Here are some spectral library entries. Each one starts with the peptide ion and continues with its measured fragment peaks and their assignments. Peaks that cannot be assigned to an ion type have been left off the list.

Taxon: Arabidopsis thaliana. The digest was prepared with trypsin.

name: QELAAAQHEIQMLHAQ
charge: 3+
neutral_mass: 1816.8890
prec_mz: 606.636
Mz: [209.103, 218.114, 230.113, 240.097, 241.081, 258.107, 354.168, 416.210, 425.201, 480.730, 553.775, 566.291, 600.632, 601.301, 653.324, 666.821, 688.836, 694.354, 710.333, 724.361, 727.355, 780.895, 969.480, 1106.535]
ab: [27, 32, 34, 37, 20, 50, 100, 36, 34, 57, 83, 26, 80, 96, 50, 32, 92, 59, 25, 94, 24, 36, 39, 27]
ion: ["internal-HA", "y(2)", "a(2)", "b(2)-H2O", "b(2)-NH3", "b(2)", "b(3)-NH3", "b(8)-H2O^2", "b(4)-NH3", "b(9)-H2O^2", "y(9)^2", "b(6)-H2O", "precursor-H2O^3", "b(11)-H2O^2", "y(11)^2", "b(12)-H2O^2", "y(12)^2", "b(7)-H2O", "y(6)-NH3", "y(13)^2", "y(6)", "y(14)^2", "y(8)", "y(9)"]
Est. probability: 99%